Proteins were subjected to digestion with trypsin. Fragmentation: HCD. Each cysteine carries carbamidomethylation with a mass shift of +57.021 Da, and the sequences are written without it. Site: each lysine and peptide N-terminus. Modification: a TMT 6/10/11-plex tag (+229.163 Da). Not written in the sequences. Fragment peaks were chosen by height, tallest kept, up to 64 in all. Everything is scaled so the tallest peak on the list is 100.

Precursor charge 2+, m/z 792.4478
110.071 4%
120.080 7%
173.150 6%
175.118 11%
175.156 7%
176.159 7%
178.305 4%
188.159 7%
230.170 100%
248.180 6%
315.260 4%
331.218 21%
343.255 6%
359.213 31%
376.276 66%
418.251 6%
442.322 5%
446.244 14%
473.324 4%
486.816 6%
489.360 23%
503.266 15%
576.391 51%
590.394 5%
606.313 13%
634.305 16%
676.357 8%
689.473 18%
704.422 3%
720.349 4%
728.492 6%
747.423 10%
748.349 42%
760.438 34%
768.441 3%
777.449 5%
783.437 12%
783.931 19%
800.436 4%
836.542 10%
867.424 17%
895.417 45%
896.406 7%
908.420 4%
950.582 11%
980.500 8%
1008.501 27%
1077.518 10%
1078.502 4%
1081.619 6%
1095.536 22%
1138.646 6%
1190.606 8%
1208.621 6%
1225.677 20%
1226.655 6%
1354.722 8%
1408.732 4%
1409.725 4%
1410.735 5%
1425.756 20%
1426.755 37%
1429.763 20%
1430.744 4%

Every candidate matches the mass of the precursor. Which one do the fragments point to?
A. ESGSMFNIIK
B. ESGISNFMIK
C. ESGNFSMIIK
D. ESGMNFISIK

Pick D, ESGMNFISIK. Matches (b and y ions) = 10 for A, 10 for B, 10 for C and 18 for D.

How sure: confident, 99%
Peak assignments: 120.080 imm(F), 230.170 cleaved tag, 331.218 a1, 359.213 b1, 376.276 y1, 418.251 a2, 446.244 b2, 489.360 y2, 503.266 b3, 576.391 y3, 606.313 a4, 634.305 b4, 689.473 y4, 720.349 a5, 748.349 b5, 783.437 p-H2O++, 783.931 p-NH3++, 836.542 y5, 867.424 a6, 895.417 b6, 950.582 y6, 980.500 a7, 1008.501 b7, 1077.518 b8-H2O, 1078.502 b8-NH3, 1081.619 y7, 1095.536 b8, 1138.646 y8, 1190.606 b9-H2O, 1208.621 b9, 1225.677 y9